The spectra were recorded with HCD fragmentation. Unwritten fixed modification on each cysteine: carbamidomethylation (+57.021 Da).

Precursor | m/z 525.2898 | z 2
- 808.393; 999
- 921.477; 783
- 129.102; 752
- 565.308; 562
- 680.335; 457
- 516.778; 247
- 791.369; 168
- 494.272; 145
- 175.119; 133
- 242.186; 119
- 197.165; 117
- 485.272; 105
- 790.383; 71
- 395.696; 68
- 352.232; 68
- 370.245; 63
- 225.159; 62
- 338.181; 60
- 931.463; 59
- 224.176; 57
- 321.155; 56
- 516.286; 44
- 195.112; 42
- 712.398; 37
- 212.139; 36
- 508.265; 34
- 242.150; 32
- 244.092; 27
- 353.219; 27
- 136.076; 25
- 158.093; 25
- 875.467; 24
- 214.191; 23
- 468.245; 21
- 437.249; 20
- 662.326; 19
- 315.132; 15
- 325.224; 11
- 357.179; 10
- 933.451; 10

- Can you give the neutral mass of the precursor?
  That works out to 1048.565 Da: (m/z − 1.00728) × 2.

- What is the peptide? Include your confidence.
  KLQDAGVYR
Confidence: 99%
Other possibilities: nothing close

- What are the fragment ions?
  175.119 y1; 338.181 y2; 437.249 y3; 494.272 y4; 565.308 y5; 680.335 y6; 808.393 y7; 921.477 y8; 242.186 b2; 370.245 b3; 485.272 b4; 712.398 b7; 875.467 b8; 158.093 y1-NH3; 321.155 y2-NH3; 662.326 y6-H2O; 790.383 y7-H2O; 791.369 y7-NH3; 395.696 y7-H2O²⁺; 224.176 b2-H2O; 225.159 b2-NH3; 352.232 b3-H2O; 353.219 b3-NH3; 468.245 b4-NH3; 214.191 a2; 516.286 prec-H2O²⁺; 516.778 prec-NH3²⁺; 242.150 internal LQ; 244.092 internal QD; 315.132 internal QDA; 357.179 internal LQD; 136.076 imm Y